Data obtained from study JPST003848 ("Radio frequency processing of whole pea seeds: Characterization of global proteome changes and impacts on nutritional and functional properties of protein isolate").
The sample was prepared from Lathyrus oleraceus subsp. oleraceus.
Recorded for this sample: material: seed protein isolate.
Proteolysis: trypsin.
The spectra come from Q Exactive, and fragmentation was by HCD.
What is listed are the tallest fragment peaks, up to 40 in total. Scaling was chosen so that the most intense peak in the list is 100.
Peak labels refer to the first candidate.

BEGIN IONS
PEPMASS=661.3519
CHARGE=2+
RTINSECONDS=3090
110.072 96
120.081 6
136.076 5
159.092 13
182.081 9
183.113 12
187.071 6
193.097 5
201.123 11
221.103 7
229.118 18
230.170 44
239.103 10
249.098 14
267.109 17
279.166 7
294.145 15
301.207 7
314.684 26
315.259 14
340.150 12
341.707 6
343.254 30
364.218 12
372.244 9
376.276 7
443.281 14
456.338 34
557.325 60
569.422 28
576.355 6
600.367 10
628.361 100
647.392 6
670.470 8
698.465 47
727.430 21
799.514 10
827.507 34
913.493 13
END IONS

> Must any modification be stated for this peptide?
Yep: a TMT 6/10/11-plex tag on the N-terminus.

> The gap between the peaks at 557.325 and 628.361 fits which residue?
A difference of 71.036 is observed; it matches alanine (A), residue mass 71.037.

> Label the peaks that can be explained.
182.081 is y(1), 239.103 is y(2), 301.207 is b(1), 372.244 is b(2), 443.281 is b(3), 557.325 is b(4), 628.361 is b(5), 727.430 is b(6), 913.493 is b(8), 600.367 is a(5), 136.076 is imm. Y, 230.170 is cleaved tag

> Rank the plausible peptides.
(tmt)-AAANAVEGAVGY
P(correct): 99%

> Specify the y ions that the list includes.
y1 and y2.

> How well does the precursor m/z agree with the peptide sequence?
The deviation from the calculated m/z of 661.3511 is +1.2 ppm.

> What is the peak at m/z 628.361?
At m/z 628.361: b(5), corresponding to the first 5 residues (AAANA), charge 1+.